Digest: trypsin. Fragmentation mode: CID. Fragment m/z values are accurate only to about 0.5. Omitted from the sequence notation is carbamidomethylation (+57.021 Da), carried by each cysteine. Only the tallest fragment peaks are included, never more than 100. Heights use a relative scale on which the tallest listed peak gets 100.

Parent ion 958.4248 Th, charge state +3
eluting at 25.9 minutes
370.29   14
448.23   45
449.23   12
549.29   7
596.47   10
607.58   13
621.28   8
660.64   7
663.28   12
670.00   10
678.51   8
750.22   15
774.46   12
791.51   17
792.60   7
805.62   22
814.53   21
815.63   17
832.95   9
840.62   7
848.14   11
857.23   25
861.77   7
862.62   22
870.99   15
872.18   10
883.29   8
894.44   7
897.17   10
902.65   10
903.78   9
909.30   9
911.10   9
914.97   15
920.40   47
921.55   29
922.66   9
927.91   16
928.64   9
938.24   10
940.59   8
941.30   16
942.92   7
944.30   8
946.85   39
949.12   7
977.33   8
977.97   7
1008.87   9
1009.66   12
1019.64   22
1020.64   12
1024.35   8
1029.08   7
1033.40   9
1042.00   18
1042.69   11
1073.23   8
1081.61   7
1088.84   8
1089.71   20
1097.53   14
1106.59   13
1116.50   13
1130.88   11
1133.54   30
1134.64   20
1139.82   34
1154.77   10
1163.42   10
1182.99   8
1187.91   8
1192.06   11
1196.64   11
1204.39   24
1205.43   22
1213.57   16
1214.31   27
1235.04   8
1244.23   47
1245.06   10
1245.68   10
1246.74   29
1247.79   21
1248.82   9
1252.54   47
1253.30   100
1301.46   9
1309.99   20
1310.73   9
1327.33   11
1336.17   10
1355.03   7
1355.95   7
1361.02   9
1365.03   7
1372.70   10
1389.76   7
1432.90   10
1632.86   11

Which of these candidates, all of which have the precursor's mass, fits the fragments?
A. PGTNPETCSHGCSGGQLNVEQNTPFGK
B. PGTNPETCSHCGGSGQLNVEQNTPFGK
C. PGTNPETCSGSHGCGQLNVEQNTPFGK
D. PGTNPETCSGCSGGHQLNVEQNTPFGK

Candidate B: PGTNPETCSHCGGSGQLNVEQNTPFGK. The b and y ions that match come to 28 for A, 32 for B, 26 for C and 27 for D.

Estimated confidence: almost certain, 99%
Annotation: y8 = 920.40, y23²⁺ = 1252.54, y4 = 448.23, y21²⁺ = 1139.82, y10 = 1133.54, y11 = 1246.74, y8 isotope = 921.55, b8 = 857.23, y22²⁺ or b23-H2O²⁺ = 1204.39, y9 = 1019.64, b16²⁺ = 814.53, y11 isotope = 1247.79, y10 isotope = 1134.64, y24²⁺ = 1309.99, b20²⁺ = 1042.00, y7 = 791.51, b23²⁺ = 1213.57, b18²⁺ = 927.91, b15²⁺ = 750.22, b17²⁺ = 870.99, b4 = 370.29, y10-NH3 = 1116.50, y9 isotope = 1020.64, y6 = 663.28, y16 = 1632.86, y17²⁺ = 897.17, y19²⁺ = 1008.87, y20²⁺ = 1088.84, b9 = 944.30, b19²⁺ = 977.33, b11²⁺ = 621.28, b13²⁺ = 678.51, b17-H2O²⁺ = 861.77, b10 = 1081.61, b26-H2O²⁺ = 1355.03, y5 = 549.29, y7 isotope = 792.60